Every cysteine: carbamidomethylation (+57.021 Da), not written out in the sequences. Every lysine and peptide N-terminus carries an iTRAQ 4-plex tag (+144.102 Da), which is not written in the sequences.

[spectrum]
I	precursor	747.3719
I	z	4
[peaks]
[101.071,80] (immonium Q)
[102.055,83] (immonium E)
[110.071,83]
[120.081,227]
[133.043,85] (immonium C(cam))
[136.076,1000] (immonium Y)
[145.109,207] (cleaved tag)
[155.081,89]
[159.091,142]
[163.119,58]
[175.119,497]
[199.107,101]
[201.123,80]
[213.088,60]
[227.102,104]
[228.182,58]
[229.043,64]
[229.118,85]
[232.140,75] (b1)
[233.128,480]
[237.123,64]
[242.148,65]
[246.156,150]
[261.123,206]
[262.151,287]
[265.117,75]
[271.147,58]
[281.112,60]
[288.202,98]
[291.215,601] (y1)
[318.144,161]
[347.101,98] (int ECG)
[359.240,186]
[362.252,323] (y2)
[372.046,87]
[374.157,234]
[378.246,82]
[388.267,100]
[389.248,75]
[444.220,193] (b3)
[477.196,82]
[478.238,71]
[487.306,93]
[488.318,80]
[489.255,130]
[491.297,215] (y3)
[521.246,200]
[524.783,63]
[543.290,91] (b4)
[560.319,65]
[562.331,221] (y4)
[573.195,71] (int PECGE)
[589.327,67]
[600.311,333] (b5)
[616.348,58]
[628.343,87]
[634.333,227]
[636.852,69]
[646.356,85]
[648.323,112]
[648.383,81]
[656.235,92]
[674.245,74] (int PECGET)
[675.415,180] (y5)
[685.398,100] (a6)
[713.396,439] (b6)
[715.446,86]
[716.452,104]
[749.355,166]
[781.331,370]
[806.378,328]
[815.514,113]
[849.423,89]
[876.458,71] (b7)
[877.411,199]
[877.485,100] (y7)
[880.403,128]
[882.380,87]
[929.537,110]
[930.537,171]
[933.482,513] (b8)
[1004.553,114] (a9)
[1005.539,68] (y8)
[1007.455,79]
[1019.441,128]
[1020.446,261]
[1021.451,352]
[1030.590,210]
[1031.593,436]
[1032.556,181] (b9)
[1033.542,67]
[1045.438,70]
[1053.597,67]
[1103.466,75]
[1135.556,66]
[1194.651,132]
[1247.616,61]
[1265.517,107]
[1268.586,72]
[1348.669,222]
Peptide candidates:
#1 SPDVGLYGVIPECGETYQSDLAEAK 0.99
Modifications: only the fixed ones
Elemental formula: C125[13C]6H204N30[15N]2O45S
Calculated mass: 2985.4521 Da
Mass error: +2.1 ppm
Bond coverage: 15 of 24
Protein's organism: Mus musculus

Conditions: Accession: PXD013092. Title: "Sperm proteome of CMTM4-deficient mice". Taxon: Mus musculus. The sample: material: sperm; itraq mix: Cmtm4 knockout and wild type. Proteins were subjected to digestion with trypsin. The instrument was Q Exactive.